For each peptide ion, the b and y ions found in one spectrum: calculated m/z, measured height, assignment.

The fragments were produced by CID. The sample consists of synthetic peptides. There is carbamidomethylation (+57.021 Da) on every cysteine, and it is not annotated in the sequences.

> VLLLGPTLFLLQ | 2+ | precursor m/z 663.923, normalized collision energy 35
213.160 79 b2
260.160 194 y2
326.244 263 b3
373.245 139 y3
439.328 280 b4
496.349 142 b5
520.313 813 y4
593.402 23 b6
633.397 78 y5
694.450 95 b7
734.445 18 y6
807.534 999 b8
831.497 216 y7
888.519 667 y8
954.602 433 b9
1001.603 252 y9
1067.686 631 b10
1114.687 36 y10
1180.770 891 b11
1227.771 1 y11

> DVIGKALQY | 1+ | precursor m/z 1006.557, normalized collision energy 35
310.140 13 y2
328.187 53 b3
385.208 80 b4
423.224 15 y3
494.261 12 y4
513.303 200 b5
584.340 699 b6
622.356 128 y5
679.377 557 y6
697.424 923 b7
792.461 301 y7
825.483 999 b8
891.530 219 y8

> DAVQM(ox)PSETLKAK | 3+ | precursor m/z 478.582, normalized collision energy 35
147.113 5 y1
173.626 1 y3^2+
187.071 124 b2
218.150 5 y2
230.168 3 y4^2+
280.692 7 y5^2+
286.140 111 b3
345.213 3 y6^2+
346.245 4 y3
388.729 4 y7^2+
414.198 20 b4
437.256 150 y8^2+
459.329 13 y4
510.773 136 y9^2+
560.377 10 y5
561.234 23 b5
574.803 941 y10^2+
624.337 999 y11^2+
644.316 4 b12^2+
658.286 6 b6
659.855 12 y12^2+
689.419 12 y6
745.319 2 b7
776.451 2 y7
873.504 8 y8
874.361 5 b8
1020.539 2 y9
1088.493 1 b10

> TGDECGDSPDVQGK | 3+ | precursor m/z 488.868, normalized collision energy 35
147.113 57 y1
159.076 509 b2
204.134 999 y2
216.134 62 y4^2+
273.648 30 y5^2+
274.103 599 b3
322.174 625 y6^2+
332.193 518 y3
365.690 99 y7^2+
403.146 808 b4
431.261 621 y4
531.730 108 y10^2+
546.288 990 y5
563.177 537 b5
596.251 84 y11^2+
620.198 230 b6
643.341 328 y6
653.764 459 y12^2+
682.275 177 y13^2+
730.373 52 y7
735.225 148 b7
822.257 84 b8
845.400 11 y8
902.421 32 y9
1034.337 19 b10

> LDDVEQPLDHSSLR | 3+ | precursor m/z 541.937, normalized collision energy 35
175.119 9 y1
188.121 2 y3^2+
229.118 115 b2
288.203 8 y2
300.167 14 y5^2+
344.145 137 b3
357.680 131 y6^2+
375.235 12 y3
414.222 9 y7^2+
443.214 111 b4
462.749 477 y8^2+
526.778 167 y9^2+
572.256 45 b5
581.772 5 b10^2+
591.299 470 y10^2+
599.326 21 y5
640.833 248 y11^2+
668.804 7 b12^2+
698.347 999 y12^2+
700.315 84 b6
714.353 72 y6
725.346 4 b13^2+
755.860 295 y13^2+
797.368 19 b7
827.437 7 y7
910.452 33 b8
924.490 93 y8
1025.479 5 b9
1336.602 1 b12

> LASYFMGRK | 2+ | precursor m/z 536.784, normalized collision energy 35
185.128 74 b2
246.142 6 y4^2+
272.160 63 b3
303.214 16 y2
319.676 58 y5^2+
360.235 140 y3
401.207 95 y6^2+
444.723 999 y7^2+
463.731 33 b8^2+
480.242 356 y8^2+
491.276 277 y4
582.292 28 b5
638.344 452 y5
713.333 39 b6
770.354 6 b7
801.408 204 y6
888.440 378 y7
926.455 81 b8
959.477 39 y8

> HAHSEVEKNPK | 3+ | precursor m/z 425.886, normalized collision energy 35
147.113 143 y1
173.585 61 b3^2+
209.103 322 b2
217.101 230 b4^2+
243.655 183 y4^2+
244.166 194 y2
281.622 654 b5^2+
308.177 164 y5^2+
331.156 596 b6^2+
346.162 327 b3
357.711 999 y6^2+
358.208 999 y3
395.678 361 b7^2+
433.194 58 b4
459.725 158 b8^2+
465.748 484 y8^2+
486.303 459 y4
516.747 515 b9^2+
534.278 811 y9^2+
562.237 400 b5
565.273 446 b10^2+
569.796 528 y10^2+
615.346 472 y5
661.305 82 b6
714.414 281 y6
790.348 62 b7
843.457 48 y7
918.443 25 b8
930.489 19 y8

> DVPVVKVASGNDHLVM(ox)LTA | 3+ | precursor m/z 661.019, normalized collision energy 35
191.103 18 y2
215.103 38 b2
304.187 17 y3
312.155 9 b3
369.231 10 b7^2+
411.224 9 b4
448.266 6 b9^2+
451.222 32 y4
458.234 16 y8^2+
510.292 31 b5
515.255 23 y9^2+
587.282 65 y11^2+
591.312 42 b12^2+
659.841 1 b13^2+
663.375 2 y6
672.335 10 y13^2+
716.383 39 b14^2+
736.382 29 y14^2+
737.456 29 b7
765.917 171 b15^2+
800.433 35 y7
808.493 42 b8
835.451 27 y16^2+
839.435 539 b16^2+
883.977 365 y17^2+
895.977 999 b17^2+
915.460 12 y8
933.511 11 y18^2+
946.501 184 b18^2+
952.546 9 b10
1029.503 6 y9
1066.589 7 b11
1086.525 7 y10
1173.557 4 y11
1181.616 4 b12
1318.675 2 b13

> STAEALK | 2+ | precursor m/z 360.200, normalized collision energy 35
147.113 41 y1
189.087 505 b2
230.642 1 y4^2+
260.197 29 y2
316.684 35 y6^2+
389.167 15 b4
460.204 117 b5
460.277 117 y4
531.314 999 y5
573.288 38 b6
632.361 41 y6